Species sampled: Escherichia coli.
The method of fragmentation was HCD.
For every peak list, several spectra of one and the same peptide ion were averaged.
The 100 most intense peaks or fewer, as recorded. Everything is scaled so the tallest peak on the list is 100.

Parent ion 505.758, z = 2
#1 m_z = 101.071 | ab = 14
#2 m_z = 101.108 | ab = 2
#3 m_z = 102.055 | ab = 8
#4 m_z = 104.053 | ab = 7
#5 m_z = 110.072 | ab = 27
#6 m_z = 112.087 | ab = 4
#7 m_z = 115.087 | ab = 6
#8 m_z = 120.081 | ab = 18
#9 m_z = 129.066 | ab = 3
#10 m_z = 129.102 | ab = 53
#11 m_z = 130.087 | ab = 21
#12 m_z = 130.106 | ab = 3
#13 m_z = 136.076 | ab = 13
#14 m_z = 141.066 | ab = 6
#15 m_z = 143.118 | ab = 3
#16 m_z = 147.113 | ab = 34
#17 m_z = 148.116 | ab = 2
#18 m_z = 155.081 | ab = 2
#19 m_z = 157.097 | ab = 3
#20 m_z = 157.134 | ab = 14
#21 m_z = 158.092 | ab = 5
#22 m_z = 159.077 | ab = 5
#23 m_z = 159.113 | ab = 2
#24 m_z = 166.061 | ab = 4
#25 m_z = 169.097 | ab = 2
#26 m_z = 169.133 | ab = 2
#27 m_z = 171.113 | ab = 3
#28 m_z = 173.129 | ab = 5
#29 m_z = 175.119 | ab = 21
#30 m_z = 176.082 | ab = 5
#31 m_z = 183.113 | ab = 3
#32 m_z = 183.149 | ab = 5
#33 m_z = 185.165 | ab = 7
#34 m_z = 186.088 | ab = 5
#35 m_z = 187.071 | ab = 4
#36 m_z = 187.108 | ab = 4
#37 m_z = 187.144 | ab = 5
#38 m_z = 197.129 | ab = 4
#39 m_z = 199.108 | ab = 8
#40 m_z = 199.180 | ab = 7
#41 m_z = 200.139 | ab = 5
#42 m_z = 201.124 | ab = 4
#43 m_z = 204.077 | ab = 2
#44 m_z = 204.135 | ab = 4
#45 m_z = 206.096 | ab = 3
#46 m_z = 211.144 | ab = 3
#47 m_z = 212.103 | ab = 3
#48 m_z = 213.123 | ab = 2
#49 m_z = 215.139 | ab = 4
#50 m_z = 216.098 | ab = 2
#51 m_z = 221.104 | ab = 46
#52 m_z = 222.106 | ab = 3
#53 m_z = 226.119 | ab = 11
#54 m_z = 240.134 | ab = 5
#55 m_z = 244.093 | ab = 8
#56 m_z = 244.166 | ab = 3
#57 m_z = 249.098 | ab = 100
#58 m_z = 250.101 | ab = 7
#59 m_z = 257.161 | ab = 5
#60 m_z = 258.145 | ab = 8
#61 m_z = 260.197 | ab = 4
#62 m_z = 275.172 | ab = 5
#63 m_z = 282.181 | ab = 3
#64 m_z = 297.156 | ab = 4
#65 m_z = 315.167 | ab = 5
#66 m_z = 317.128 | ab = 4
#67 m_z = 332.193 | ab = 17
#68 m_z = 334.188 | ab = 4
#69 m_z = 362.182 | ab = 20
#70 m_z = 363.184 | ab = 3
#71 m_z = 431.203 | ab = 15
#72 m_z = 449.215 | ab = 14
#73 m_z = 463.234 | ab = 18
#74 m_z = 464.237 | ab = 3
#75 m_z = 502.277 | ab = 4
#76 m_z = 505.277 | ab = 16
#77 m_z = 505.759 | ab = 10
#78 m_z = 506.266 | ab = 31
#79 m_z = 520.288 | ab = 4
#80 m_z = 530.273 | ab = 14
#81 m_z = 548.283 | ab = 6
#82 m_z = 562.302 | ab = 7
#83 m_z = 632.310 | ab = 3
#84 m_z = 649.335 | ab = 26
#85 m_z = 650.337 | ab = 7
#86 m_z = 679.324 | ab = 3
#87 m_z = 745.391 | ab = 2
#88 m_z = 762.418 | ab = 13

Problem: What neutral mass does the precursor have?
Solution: 1009.501 Da, obtained as 2 × (m/z − 1.00728).

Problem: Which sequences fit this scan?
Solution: Q[Gln->pyro-Glu]HLSVMGQK
Match confidence: 0.99

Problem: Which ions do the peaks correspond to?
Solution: 101.071 = immonium Q, 101.108 = immonium K, 104.053 = immonium M, 110.072 = immonium H, 129.102 = y1-H2O, 130.087 = y1-NH3, 130.106 = y1-H2O M+1, 147.113 = y1, 148.116 = y1 M+1, 158.092 = int. GQ-CO, 159.113 = int. SV-CO, 169.097 = int. SV-H2O, 173.129 = int. LS-CO, 183.113 = int. LS-H2O, 186.088 = int. GQ, 187.108 = int. SV, 201.124 = int. LS, 221.104 = a2, 222.106 = a2 M+1, 249.098 = b2, 250.101 = b2 M+1, 257.161 = y2-H2O, 258.145 = y2-NH3, 275.172 = y2, 315.167 = y3-NH3, 317.128 = int. MGQ, 332.193 = y3, 334.188 = a3, 362.182 = b3, 363.184 = b3 M+1, 431.203 = b4-H2O, 449.215 = b4, 463.234 = y4, 464.237 = y4 M+1, 505.759 = precursor 2+, 520.288 = a5, 530.273 = b5-H2O, 548.283 = b5, 562.302 = y5, 632.310 = y6-NH3, 649.335 = y6, 650.337 = y6 M+1, 679.324 = b6, 745.391 = y7-NH3, 762.418 = y7

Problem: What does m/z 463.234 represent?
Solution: The signal at m/z 463.234 corresponds to y4, namely the last 4 residues (MGQK), charge 1+.

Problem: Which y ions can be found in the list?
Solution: y1, y2, y3, y4, y5, y6 and y7.

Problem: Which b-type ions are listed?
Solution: b2, b3, b4, b5 and b6.